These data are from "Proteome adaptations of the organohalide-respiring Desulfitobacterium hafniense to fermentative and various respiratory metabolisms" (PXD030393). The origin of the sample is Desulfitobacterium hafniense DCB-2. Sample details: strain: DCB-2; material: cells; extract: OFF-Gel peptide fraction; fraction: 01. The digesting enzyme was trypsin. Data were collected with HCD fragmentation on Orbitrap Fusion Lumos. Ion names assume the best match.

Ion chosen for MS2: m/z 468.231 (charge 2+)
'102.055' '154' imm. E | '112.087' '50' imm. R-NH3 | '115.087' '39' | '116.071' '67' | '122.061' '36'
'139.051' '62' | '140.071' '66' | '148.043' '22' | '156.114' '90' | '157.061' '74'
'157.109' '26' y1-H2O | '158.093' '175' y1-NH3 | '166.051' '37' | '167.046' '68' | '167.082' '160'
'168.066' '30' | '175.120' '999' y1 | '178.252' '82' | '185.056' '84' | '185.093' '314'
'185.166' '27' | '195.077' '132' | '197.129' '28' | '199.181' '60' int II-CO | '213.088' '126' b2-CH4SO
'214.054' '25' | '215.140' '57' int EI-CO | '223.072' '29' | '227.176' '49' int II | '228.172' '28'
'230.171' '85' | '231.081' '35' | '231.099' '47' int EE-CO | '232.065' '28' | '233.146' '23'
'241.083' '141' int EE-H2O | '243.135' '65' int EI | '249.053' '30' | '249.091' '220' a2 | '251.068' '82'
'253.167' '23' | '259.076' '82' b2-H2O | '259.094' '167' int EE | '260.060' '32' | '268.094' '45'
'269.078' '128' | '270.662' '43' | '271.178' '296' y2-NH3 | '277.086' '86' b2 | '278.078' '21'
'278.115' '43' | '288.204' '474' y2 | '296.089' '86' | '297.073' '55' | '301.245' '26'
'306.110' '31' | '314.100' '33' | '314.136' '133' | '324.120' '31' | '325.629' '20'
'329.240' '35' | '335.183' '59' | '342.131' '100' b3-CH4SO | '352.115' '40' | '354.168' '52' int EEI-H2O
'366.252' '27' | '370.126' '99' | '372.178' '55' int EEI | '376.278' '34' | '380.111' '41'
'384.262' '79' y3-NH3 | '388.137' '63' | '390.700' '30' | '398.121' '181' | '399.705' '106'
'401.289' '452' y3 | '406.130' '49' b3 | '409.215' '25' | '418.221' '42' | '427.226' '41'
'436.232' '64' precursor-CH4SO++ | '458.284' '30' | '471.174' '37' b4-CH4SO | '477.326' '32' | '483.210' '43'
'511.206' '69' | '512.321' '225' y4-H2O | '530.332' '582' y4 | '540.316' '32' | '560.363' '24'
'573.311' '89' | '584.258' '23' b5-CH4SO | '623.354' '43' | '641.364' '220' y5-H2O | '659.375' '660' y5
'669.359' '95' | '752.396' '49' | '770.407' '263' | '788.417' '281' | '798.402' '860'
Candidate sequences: {"[Acetyl]-M[Oxidation]SEEIIR": "99%"}
Modified residues: acetylation on the N-terminus and oxidation on M1
Monoisotopic mass: 934.4430 Da
Intensity explained: 53%
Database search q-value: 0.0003
Protein match: Spermidine/putrescine import ATP-binding protein PotA (potA, Q24XJ2)
Position in protein: 1-7
Measured neutral mass: 934.447 Da
Order taken from the database: M1-S2